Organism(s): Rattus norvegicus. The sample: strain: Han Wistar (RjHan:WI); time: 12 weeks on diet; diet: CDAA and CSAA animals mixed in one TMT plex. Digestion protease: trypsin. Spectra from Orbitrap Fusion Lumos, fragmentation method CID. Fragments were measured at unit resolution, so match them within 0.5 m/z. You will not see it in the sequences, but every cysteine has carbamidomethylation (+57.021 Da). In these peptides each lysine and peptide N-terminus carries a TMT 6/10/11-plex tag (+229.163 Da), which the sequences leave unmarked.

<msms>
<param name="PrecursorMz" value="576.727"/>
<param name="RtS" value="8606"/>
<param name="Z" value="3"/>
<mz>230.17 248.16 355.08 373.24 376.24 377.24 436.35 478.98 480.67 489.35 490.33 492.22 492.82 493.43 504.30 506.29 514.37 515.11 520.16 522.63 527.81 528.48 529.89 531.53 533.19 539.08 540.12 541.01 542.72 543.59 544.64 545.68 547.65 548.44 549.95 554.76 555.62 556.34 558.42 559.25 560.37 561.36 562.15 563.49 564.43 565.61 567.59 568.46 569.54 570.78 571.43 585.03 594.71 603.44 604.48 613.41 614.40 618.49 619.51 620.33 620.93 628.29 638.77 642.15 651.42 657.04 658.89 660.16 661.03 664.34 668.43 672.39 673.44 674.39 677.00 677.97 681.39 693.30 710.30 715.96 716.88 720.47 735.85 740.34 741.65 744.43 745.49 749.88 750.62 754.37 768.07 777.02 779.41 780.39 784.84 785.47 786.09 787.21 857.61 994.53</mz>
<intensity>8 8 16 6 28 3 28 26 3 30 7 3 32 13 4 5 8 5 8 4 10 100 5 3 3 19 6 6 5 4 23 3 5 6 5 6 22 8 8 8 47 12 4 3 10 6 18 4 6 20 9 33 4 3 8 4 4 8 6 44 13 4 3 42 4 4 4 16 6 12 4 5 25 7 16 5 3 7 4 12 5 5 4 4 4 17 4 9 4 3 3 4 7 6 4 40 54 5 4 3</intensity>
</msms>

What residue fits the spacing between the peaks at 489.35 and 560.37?
Taking the difference yields 71.02, in agreement with alanine (A), residue mass 71.04.

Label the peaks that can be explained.
y1: 376.24
y2: 489.35
y3: 560.37
y4: 673.44
y5: 744.43
y6: 857.61
b4²⁺: 436.35
b5²⁺: 492.82
b6²⁺: 528.48
b7²⁺: 585.03
b8²⁺: 620.33
b9²⁺: 677.00
precursor-H2O³⁺: 570.78
y1+i: 377.24
y2+i: 490.33
y3+i: 561.36
y4+i: 674.39
y5+i: 745.49

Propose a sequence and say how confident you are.
IKGNIALAIK, 99%

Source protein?
Hydroxysteroid dehydrogenase-like protein 2 (Hsdl2, Q4V8F9), residues 503 to 512 (other genes whose proteins hold it: 1).

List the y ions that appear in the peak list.
y1, y2, y3, y4, y5 and y6.

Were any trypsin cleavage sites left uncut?
Cleavage was missed after K2, for a total of 1.

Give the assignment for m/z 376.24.
m/z 376.24 corresponds to y1, i.e. the last residue (K), charge 1+.